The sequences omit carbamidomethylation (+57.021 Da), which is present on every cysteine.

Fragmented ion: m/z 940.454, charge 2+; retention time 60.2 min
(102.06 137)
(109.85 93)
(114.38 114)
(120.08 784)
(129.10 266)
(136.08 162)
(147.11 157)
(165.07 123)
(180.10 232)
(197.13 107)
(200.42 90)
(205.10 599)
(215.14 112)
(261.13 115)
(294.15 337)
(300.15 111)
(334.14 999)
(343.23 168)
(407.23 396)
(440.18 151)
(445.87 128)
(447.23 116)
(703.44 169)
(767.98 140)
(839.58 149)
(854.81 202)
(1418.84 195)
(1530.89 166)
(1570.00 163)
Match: FGEIM[+15.9949]QQAEFYILM[+15.9949]K
Confidence in the match: 90%
Mods: oxidation on M5 and oxidation on M14
Theoretical neutral mass: 1878.8896 Da
Explained intensity: 66%
Precursor neutral mass: 1878.893 Da
Fragment annotation:
b3: 334.14
imm(F): 120.08
b2: 205.10
y3: 407.23
y2: 294.15
y1-H2O: 129.10
y3-CH4SO: 343.23
imm(Y): 136.08
y1: 147.11
internal EFY: 440.18
imm(E): 102.06
b4: 447.23
internal IM[+15.9949]: 261.13

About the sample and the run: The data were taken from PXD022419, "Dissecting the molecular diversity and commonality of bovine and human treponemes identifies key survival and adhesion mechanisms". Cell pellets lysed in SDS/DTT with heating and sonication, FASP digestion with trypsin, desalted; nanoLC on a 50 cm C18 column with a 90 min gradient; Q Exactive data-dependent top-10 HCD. Recorded for this sample: organism: Treponema pedis; material: cell pellet. For digestion, trypsin was used. Acquisition was done on Q Exactive.